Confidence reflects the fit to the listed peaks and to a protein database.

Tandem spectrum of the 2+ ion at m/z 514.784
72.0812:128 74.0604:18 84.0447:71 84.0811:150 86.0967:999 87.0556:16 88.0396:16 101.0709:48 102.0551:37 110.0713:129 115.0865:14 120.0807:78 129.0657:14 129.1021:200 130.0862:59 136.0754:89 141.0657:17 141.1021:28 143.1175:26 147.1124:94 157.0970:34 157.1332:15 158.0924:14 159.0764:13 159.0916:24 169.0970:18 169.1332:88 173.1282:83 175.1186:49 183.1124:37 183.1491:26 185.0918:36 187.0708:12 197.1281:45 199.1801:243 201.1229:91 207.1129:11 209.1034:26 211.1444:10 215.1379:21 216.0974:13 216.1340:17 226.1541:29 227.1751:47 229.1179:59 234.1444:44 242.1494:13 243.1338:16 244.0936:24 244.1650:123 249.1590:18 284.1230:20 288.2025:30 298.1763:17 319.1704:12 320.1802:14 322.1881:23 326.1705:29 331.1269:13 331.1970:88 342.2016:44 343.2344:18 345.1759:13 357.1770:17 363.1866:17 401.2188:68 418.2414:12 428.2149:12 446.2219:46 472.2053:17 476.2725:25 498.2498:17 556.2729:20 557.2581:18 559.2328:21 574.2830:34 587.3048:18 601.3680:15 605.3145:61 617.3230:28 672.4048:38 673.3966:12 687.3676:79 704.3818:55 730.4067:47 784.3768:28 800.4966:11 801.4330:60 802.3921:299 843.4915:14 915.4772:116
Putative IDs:
1. ILDLQDSPK (99%)
Mods: none
Chemical formula: C45H77N11O16
Share of listed intensity explained: 63%
Bonds covered: 8 of 8
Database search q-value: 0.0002
Protein: Uncharacterized protein (MEDL_62864, A0A8S3V8P7)
Organism: Mytilus edulis
Precursor neutral mass: 1027.553 Da
Fragment assignments: 86.0967 [immonium L/I], 802.3921 [y7], 199.1801 [a2], 129.1021 [y1-H2O], 84.0811 [immonium K-NH3], 244.1650 [y2], 915.4772 [y8], 147.1124 [y1], 201.1229 [LD-CO internal], 331.1970 [y3], 687.3676 [y6], 84.0447 [immonium Q-NH3], 229.1179 [LD internal], 130.0862 [y1-NH3], 101.0709 [immonium Q], 227.1751 [b2], 446.2219 [y4], 342.2016 [b3], 185.0918 [SP internal], 157.0970 [SP-CO internal], 574.2830 [y5], 226.1541 [y2-H2O], 784.3768 [y7-H2O], 244.0936 [QD internal], 556.2729 [y5-H2O], 557.2581 [y5-NH3], 472.2053 [DLQD internal], 357.1770 [DLQ internal], 88.0396 [immonium D], 331.1269 [QDS internal], 242.1494 [LQ internal], 216.0974 [QD-CO internal], 428.2149 [y4-H2O]

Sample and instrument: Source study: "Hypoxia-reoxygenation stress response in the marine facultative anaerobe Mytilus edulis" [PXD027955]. The origin of the sample is Mytilus edulis. The sample: material: digestive gland mitochondria; extract: phosphoprotein enrichment; treatment: hypoxia-reoxygenation (10 min anoxia, 15 min reoxygenation). Digestion: trypsin. The mass spectrometer was Q Exactive.